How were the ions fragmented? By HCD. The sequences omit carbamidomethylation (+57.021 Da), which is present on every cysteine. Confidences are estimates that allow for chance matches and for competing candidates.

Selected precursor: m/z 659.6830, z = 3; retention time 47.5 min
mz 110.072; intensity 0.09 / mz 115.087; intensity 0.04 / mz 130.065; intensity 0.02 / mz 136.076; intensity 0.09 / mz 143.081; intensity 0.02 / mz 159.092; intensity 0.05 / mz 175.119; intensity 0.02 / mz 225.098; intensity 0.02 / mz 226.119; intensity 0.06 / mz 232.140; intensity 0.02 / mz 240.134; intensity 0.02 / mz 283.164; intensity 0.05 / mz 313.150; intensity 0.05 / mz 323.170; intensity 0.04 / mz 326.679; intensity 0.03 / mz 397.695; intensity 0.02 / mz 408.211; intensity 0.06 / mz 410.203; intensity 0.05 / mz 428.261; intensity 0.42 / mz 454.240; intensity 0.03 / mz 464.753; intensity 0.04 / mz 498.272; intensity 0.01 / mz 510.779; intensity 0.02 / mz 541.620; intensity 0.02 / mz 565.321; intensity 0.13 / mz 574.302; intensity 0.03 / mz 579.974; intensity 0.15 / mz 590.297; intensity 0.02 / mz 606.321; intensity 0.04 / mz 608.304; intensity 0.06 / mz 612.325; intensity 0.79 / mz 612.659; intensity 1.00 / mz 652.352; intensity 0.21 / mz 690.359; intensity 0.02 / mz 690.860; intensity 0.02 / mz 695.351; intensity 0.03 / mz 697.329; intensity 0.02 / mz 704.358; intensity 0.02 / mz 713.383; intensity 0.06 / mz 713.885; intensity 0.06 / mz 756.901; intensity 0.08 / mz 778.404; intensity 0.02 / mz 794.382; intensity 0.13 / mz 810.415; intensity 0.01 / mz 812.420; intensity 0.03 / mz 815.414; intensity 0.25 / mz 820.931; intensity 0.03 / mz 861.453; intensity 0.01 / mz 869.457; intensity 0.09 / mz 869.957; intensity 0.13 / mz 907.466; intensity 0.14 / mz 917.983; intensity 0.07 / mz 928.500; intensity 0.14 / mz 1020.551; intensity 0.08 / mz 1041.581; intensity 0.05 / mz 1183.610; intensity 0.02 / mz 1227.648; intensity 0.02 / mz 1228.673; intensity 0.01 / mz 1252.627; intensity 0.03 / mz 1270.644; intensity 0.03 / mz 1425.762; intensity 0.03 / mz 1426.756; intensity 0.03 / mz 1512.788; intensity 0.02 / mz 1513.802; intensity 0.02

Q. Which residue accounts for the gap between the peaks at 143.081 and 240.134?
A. Observed difference: 97.053. Matching residue: proline (P). Residue mass: 97.053.

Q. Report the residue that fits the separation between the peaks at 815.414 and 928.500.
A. The spacing of 113.086 matches leucine or isoleucine (L/I), whose residue mass is 113.084.

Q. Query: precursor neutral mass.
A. 1976.027 Da, which is the difference m/z − 1.00728 multiplied by 3.

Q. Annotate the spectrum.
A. immonium H (110.07) | a2 (115.09) | immonium Y (136.08) | b2 (143.08) | immonium W (159.09) | y1 (175.12) | y2 (232.14) | b3 (240.13) | y5²⁺ (283.16) | int PQS (313.15) | int PPQ (323.17) | y6²⁺ (326.68) | y7²⁺ (408.21) | int PPQS (410.20) | y4 (428.26) | y8²⁺ (464.75) | int PTWL (498.27) | y5 (565.32) | y15³⁺ (579.97) | int PPQSPT (608.30) | y16³⁺ (612.33) | y16³⁺+i (612.66) | y6 (652.35) | int PQSPTW (697.33) | y12²⁺ (713.38) | y12²⁺+i (713.89) | y13²⁺ (756.90) | y14-NH3²⁺ (812.42) | y7 (815.41) | y14²⁺ (820.93) | y15²⁺ (869.46) | y15²⁺+i (869.96) | y16²⁺ (917.98) | y8 (928.50) | y9 (1041.58) | y12 (1425.76) | y12+i (1426.76) | y13 (1512.79) | y13+i (1513.80)

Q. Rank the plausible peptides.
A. AAPPQSPTWLLYSHPVGR
Estimated probability: 99%